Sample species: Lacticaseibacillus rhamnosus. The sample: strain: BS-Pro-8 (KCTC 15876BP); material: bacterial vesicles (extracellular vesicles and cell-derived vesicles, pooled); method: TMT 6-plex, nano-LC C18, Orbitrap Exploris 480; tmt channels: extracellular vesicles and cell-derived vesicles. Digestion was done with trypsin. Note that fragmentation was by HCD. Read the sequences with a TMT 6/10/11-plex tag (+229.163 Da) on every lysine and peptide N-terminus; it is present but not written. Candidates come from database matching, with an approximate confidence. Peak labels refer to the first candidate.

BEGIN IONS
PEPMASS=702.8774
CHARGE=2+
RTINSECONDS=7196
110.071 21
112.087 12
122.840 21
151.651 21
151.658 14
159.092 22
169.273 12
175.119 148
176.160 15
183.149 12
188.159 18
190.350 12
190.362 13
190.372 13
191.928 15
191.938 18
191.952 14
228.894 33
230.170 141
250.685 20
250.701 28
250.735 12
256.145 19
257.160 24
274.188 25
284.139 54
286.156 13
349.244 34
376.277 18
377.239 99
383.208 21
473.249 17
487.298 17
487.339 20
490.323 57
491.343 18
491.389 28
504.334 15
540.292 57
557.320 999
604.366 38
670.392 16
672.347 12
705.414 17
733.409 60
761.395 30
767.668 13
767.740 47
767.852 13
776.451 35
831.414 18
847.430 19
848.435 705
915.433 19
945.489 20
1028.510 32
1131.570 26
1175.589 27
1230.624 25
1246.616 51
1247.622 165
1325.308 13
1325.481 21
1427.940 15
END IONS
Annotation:
112.087	immonium R-NH3
159.092	immonium W
175.119	y1
230.170	whole tag
256.145	internal PW-CO
257.160	y2-NH3
274.188	y2
284.139	internal PW
286.156	internal WV
349.244	a1
377.239	b1
383.208	internal PWV
490.323	b2
540.292	y4-NH3
557.320	y4
604.366	b3
672.347	y5
705.414	a4
733.409	b4
831.414	b5-NH3
848.435	b5
915.433	y7
945.489	b6
1028.510	y8
1131.570	b7
Peptide call: FLNEDPWVR
Match confidence: 0.99
Formula: C63[13C]4H98N15[15N]O17
Monoisotopic mass: 1403.7400 Da
Error: +0.1 ppm
Intensity explained: 74%
Bonds covered: 8 of 8
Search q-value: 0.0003
Order not fixed by the main ion series: none